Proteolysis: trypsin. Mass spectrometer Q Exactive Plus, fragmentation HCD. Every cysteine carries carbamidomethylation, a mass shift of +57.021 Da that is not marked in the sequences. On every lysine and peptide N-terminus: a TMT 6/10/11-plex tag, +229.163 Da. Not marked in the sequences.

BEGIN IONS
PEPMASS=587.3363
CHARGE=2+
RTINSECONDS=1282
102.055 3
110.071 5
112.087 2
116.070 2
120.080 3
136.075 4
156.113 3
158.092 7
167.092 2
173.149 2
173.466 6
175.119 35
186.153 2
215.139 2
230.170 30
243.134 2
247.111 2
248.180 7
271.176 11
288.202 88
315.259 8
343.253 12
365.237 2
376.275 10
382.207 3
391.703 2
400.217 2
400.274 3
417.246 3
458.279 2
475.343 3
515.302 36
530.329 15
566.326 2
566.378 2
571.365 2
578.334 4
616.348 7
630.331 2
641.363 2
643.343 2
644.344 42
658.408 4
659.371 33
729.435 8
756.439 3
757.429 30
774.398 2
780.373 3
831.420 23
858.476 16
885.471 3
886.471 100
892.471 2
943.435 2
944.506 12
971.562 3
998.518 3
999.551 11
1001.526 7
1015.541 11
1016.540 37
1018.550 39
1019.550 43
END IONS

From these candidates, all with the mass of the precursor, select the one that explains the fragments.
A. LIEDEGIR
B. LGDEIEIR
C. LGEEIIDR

B, LGDEIEIR. Count of matched b and y ions: 6 for A, 14 for B and 6 for C.

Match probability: 99%
Labelled peaks:
ion	m/z
y1 +R	175.119
y2 +I	288.202
y3 +E	417.246
y4 +I	530.329
y5 +E	659.371
y6 +D	774.398
y7 +G	831.420
b1 +L	343.253
b2 +G	400.274
b3 +D	515.302
b4 +E	644.344
b5 +I	757.429
b6 +E	886.471
b7 +I	999.551
y1-NH3	158.092
y2-NH3	271.176
y3-NH3	400.217
y5-H2O	641.363
a1	315.259
a4	616.348
a5	729.435
a6	858.476
a7	971.562
precursor-H2O²⁺	578.334
EI-CO internal	215.139
EI internal	243.134
imm E	102.055
imm R-NH3	112.087
tag ion	230.170